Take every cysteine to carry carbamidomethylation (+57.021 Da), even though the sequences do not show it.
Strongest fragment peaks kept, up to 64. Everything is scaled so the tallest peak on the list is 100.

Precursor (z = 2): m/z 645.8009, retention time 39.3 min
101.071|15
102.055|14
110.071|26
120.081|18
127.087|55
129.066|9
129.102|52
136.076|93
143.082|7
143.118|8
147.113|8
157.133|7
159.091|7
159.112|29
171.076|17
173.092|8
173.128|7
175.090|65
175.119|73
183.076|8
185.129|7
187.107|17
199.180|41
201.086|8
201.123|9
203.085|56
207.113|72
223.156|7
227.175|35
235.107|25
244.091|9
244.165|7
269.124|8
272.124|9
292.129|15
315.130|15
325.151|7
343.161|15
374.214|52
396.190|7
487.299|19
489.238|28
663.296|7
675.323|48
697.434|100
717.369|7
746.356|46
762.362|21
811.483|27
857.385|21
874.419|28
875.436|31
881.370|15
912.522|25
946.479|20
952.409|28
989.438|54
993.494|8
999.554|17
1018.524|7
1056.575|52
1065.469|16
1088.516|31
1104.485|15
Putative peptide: AMVDQAWDAQR (99%)
PTMs: none
Mass error: +3.9 ppm
Intensity explained: 34%
Bonds covered: 8 of 10
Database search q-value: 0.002
Source protein: Angiotensin-converting enzyme 2 (ACE2, Q9BYF1)
Observed mass: 1289.587 Da
Assigned peaks: {"101.071": "immonium Q", "159.091": "immonium W", "175.090": "a2", "175.119": "y1", "203.085": "b2", "315.130": "int DQA", "343.161": "int VDQ", "374.214": "y3", "489.238": "y4", "675.323": "y5", "746.356": "y6", "857.385": "y7-NH3", "874.419": "y7", "989.438": "y8", "1088.516": "y9"}

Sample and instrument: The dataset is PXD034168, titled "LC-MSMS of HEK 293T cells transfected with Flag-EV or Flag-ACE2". The analysed material came from Homo sapiens. Recorded for this sample: strain: HEK293T; material: cell lysate; genotype: Flag-ACE2 overexpression; treatment: bait: Flag-ACE2; extract: anti-FLAG M2 immunoprecipitation, whole gel lane. Cleavage enzyme: trypsin. Instrument used: Q Exactive HF. Fragmentation used: HCD.